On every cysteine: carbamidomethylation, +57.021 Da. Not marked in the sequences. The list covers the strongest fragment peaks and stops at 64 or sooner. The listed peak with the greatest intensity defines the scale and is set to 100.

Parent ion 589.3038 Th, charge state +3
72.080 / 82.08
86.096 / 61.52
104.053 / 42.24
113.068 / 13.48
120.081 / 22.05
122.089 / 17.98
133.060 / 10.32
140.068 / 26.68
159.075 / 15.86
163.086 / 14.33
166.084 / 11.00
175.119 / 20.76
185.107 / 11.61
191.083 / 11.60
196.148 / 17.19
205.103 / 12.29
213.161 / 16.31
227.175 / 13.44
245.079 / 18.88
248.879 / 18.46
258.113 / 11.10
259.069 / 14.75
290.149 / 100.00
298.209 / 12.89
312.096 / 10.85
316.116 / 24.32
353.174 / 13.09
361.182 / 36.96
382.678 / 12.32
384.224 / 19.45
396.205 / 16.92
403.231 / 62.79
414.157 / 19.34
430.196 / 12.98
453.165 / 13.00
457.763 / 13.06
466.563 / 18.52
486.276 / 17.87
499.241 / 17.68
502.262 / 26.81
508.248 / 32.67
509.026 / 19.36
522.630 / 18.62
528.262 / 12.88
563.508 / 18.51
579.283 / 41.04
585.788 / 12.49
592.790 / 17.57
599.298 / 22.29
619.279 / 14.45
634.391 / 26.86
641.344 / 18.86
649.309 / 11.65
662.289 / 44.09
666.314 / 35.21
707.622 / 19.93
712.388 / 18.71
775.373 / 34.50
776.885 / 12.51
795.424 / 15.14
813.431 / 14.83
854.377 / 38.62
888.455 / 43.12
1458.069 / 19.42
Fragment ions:
- y1, 175.12
- y2, 290.15
- y3, 361.18
- y4, 508.25
- y5, 579.28
- y6, 666.31
- y8, 854.38
- b2, 213.16
- b5, 528.26
- b6, 641.34
- b7, 712.39
- b8, 813.43
- b8-H2O, 795.42
- SA internal, 159.08
- V immonium, 72.08
- L/I immonium, 86.10
- M immonium, 104.05
- F immonium, 120.08
Candidate peptides:
#1 IVDEALATVGMSAFADR | fairly confident
Elemental formula: C76H124N20O26S
Explained intensity: 42%
Protein: Cobalamin import ATP-binding protein BtuD (znuC, I3R776)
Observed mass: 1764.890 Da
Order not fixed by the main ion series: I1-V2, D3-A5, G10-M11

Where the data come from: The material is from Haloferax mediterranei ATCC 33500. The protein sample was treated with trypsin for digestion. Fragment ions were generated by CID.